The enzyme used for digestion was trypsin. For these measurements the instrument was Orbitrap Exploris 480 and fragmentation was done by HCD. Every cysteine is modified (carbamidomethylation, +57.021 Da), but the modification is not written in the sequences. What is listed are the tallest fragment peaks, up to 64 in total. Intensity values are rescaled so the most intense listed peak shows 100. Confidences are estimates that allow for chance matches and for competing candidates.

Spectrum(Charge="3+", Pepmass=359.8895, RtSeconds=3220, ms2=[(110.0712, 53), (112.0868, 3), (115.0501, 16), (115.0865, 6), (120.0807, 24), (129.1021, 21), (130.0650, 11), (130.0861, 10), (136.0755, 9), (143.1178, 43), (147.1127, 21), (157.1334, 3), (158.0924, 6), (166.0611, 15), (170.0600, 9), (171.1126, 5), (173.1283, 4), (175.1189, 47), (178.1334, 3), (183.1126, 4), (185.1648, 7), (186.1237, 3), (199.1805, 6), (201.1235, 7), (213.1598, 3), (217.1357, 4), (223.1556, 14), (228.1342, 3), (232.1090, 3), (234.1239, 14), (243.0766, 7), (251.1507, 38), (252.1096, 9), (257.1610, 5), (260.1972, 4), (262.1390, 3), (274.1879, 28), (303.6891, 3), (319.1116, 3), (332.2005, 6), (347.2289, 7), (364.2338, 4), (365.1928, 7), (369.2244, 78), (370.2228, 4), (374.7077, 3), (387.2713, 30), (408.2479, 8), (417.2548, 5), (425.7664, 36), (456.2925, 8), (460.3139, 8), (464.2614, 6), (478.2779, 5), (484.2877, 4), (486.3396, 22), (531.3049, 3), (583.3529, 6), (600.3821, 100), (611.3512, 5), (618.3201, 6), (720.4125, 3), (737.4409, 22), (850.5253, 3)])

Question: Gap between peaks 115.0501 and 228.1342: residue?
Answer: The two peaks differ by 113.0841; this matches leucine or isoleucine (L/I), residue mass 113.0841.

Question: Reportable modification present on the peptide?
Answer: No.

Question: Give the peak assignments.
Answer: 110.0712 (H immonium), 112.0868 (R-NH3 immonium), 115.0501 (b2), 143.1178 (internal GI-CO), 158.0924 (y1-NH3), 171.1126 (internal GI), 175.1189 (y1), 185.1648 (internal VL-CO), 213.1598 (internal VL), 223.1556 (internal LH-CO), 228.1342 (b3), 251.1507 (internal LH), 252.1096 (internal HN), 257.1610 (y2-NH3), 274.1879 (y2), 364.2338 (internal ILH), 365.1928 (internal LHN), 369.2244 (y6++), 387.2713 (y3), 417.2548 (y7-NH3++), 425.7664 (y7++), 464.2614 (internal LHNV), 478.2779 (b5), 486.3396 (y4), 583.3529 (y5-NH3), 600.3821 (y5), 720.4125 (y6-NH3), 737.4409 (y6), 850.5253 (y7)

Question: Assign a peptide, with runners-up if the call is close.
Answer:
#1 GGILHNVLVR 99%

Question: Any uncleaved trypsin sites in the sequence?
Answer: Missed sites: 0.